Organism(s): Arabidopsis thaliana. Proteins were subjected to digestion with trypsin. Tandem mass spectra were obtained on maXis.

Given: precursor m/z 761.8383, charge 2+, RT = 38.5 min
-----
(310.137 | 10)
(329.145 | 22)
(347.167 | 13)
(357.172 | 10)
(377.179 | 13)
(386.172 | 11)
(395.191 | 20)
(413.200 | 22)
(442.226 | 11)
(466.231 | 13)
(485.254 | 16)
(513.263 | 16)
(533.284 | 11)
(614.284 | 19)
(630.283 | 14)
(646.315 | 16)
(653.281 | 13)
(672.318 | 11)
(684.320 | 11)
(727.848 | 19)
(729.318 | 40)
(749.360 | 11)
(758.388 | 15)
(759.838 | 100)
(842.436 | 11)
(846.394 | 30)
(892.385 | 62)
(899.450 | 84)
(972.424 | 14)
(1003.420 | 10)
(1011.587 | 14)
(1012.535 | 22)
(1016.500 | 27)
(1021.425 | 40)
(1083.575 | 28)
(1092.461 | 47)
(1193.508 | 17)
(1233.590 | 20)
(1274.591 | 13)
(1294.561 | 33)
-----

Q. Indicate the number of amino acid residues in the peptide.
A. 12 residues.

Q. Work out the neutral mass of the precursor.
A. Taking the proton mass 1.00728 off the m/z and then multiplying by 2 gives 1521.662 Da.

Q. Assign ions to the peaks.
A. y3 +FYR 485.25, y4 +E 614.28, y5 +N(deam) 729.32, y6 +Y 892.39, y7 +E 1021.43, y8 +A 1092.46, y9 +T 1193.51, y10 +T 1294.56, y7-18 1003.42, b4-18 413.20

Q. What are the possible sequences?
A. EVTTAEYN(deam)EFYR [confident]